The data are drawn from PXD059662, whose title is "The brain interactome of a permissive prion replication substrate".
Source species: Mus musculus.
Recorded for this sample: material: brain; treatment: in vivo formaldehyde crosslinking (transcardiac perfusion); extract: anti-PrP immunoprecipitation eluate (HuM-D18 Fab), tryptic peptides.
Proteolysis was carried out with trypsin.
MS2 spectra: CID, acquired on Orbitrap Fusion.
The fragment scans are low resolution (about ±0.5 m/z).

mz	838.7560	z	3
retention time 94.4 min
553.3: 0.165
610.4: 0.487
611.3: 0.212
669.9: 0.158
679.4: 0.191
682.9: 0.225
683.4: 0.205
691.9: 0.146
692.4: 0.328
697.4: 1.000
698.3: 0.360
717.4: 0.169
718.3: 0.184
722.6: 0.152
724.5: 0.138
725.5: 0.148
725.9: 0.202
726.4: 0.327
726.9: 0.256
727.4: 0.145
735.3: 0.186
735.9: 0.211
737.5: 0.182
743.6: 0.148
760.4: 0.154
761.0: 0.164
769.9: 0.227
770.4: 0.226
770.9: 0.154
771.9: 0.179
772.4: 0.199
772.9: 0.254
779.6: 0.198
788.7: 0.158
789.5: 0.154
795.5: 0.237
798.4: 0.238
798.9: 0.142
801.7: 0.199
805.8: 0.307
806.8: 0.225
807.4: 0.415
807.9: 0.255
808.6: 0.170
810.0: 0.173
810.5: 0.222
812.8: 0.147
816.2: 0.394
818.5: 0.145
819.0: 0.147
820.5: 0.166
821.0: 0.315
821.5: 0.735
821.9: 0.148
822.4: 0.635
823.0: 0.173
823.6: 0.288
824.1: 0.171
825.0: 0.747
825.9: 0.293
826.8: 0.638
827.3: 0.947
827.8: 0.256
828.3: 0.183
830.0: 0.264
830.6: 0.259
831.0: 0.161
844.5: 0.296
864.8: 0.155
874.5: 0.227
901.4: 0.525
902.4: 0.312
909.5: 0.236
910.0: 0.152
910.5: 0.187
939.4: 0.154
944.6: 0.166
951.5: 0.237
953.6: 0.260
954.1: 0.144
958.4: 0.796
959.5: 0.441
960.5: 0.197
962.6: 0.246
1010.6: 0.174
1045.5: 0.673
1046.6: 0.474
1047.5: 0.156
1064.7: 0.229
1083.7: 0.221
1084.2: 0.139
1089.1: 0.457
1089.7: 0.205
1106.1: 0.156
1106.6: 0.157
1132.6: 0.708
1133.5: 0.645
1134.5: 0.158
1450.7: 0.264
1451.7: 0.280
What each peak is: y7 or y15^2+ at 697.4 | y10 at 958.4 | y12 at 1132.6 | y11 at 1045.5 | y9 at 901.4 | y6 at 610.4 | y11 13C at 1046.6 | y10 13C at 959.5 | b15^2+ or b5 at 807.4 | y9 13C at 902.4 | y8 at 844.5 | y16 at 1450.7 | b7 at 951.5 | b17^2+ at 909.5 | b8 at 1064.7 | y6 13C at 611.3 | y16^2+ at 725.9 | b13^2+ at 735.3 | y5 at 553.3 | b12^2+ at 691.9
Sequence: ISSSK(itraq8)GSLGGGFSSGGFSGGSFSR
Match probability: 0.99
Modifications: an iTRAQ 8-plex tag on K5; Chemical formula: C101[13C]7H168N31[15N]O37; Mass error: +0.3 ppm; Intensity explained: 29%; Bonds covered: 10 of 23; Source protein: Keratin, type I cytoskeletal 10 (KRT10, P13645); Protein positions: 36-59; Organism: Homo sapiens